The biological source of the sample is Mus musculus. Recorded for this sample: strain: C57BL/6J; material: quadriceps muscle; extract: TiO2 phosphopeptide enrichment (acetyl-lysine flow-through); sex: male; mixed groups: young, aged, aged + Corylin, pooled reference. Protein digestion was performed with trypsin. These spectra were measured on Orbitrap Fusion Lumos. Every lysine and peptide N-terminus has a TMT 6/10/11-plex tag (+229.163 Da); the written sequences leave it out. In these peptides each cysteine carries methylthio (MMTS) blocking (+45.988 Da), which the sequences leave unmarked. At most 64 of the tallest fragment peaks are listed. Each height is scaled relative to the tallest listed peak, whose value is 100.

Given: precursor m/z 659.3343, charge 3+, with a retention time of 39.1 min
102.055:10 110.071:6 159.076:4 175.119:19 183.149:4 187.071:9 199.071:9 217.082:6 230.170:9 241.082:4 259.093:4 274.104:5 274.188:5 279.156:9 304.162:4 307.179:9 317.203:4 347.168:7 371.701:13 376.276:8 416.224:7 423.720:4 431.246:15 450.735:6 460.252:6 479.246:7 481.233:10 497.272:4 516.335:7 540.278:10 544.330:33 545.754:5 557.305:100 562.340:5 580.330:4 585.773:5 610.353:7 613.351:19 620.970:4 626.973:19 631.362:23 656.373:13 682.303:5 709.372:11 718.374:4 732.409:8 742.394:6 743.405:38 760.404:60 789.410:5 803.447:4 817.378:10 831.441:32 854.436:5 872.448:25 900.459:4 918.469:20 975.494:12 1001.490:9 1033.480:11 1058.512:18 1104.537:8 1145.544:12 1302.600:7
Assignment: GGSISEASGEESVPLGDR 99%
PTMs: only the fixed ones | Chemical formula: C78[13C]4H135N22[15N]O33 | Mass error: +5.7 ppm | Bond coverage: 14 of 17 | From protein: Junctional sarcoplasmic reticulum protein 1 (Jsrp1, Q3MI48) | Neutral mass: 1974.981 Da | Residues the ladder does not order: G1-S3, G16-D17
Fragment matches: 175.119 [y1] | 347.168 [y3] | 460.252 [y4] | 557.305 [y5] | 279.156 [y5^2] | 656.373 [y6] | 743.405 [y7] | 872.448 [y8] | 1001.490 [y9] | 1058.512 [y10] | 1145.544 [y11] | 431.246 [b3] | 544.330 [b4] | 631.362 [b5] | 760.404 [b6] | 831.441 [b7] | 918.469 [b8] | 975.494 [b9] | 1104.537 [b10] | 540.278 [y5-NH3] | 854.436 [y8-H2O] | 613.351 [b5-H2O] | 742.394 [b6-H2O] | 900.459 [b8-H2O] | 1302.600 [b12-H2O] | 516.335 [a4] | 732.409 [a6] | 803.447 [a7] | 159.076 [int(AS)] | 187.071 [int(GE)] | 199.071 [int(SE-H2O)] | 217.082 [int(SE)] | 241.082 [int(EE-H2O)] | 259.093 [int(EE)] | 274.104 [int(SGE)] | 102.055 [E immonium] | 230.170 [intact tag]